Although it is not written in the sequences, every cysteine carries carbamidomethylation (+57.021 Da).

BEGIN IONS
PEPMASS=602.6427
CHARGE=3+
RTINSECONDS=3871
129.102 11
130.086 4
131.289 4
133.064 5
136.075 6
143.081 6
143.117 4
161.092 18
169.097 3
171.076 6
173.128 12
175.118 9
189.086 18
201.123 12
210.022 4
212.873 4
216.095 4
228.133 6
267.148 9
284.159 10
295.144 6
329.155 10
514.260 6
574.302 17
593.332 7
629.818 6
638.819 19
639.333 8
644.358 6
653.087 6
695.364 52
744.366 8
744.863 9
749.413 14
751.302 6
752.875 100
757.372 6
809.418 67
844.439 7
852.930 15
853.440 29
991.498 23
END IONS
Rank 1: TSLDIERPSYQNINR
Match probability: 99%
Other contenders: none
Modified residues: none
Formula: C76H124N24O27
Theoretical neutral mass: 1804.9068 Da
Residues whose order the peaks leave open: P8-N14
Peaks accounted for:
752.875 y12++
809.418 y13++
695.364 y11++
991.498 y8+
638.819 y10++
161.092 a2+
189.086 b2+
574.302 y9++
852.930 y14++
201.123 internal-SL
173.128 internal-SL-CO
284.159 b3-H2O+
175.118 y1+
744.863 y12-NH3++ M+1
744.366 y12-NH3++
514.260 internal-DIER
228.133 internal-NI
629.818 y10-H2O++
136.075 immonium Y
171.076 b2-H2O+

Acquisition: Cleavage enzyme: trypsin. Instrument and fragmentation method: Q Exactive, HCD.